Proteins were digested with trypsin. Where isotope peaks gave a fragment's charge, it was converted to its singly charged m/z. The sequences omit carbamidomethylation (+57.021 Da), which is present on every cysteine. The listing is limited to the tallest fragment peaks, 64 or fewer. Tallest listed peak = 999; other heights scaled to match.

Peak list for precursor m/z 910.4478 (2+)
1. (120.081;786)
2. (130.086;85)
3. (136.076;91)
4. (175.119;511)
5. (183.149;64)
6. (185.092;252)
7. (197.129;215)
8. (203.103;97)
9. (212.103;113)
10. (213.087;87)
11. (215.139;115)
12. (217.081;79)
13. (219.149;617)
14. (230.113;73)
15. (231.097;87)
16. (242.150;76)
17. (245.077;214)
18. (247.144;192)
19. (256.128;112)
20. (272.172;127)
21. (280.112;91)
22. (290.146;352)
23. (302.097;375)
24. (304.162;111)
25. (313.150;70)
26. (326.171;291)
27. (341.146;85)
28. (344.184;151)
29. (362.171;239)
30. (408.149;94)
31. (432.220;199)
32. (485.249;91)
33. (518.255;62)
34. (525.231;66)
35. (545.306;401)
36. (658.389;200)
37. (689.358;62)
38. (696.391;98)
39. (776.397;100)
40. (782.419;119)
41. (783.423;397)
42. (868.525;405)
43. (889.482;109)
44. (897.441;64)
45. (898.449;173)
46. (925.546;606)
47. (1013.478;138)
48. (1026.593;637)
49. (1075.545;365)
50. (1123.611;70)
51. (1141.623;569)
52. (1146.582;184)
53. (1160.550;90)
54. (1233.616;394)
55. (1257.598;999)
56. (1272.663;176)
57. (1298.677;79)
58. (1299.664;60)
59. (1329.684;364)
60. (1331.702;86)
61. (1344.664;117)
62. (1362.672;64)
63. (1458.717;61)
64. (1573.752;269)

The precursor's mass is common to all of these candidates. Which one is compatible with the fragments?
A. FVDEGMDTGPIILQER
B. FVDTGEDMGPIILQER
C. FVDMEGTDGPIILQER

A, which is FVDEGMDTGPIILQER. Matched b and y ions stand at 15 for A, 11 for B and 12 for C.

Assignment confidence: 99%
Matched peaks: y1 +R = 175.119 | y2 +E = 304.162 | y3 +Q = 432.220 | y4 +L = 545.306 | y5 +I = 658.389 | y7 +PI = 868.525 | y8 +G = 925.546 | y9 +T = 1026.593 | y10 +D = 1141.623 | y11 +M = 1272.663 | y12 +G = 1329.684 | y13 +E = 1458.717 | y14 +D = 1573.752 | b2 +FV = 247.144 | b3 +D = 362.171 | y10-H2O = 1123.611 | a2 = 219.149 | internal-DT = 217.081 | internal-LQ = 242.150 | internal-DE = 245.077 | internal-TGP = 256.128 | internal-DEG = 302.097 | imm(F) = 120.081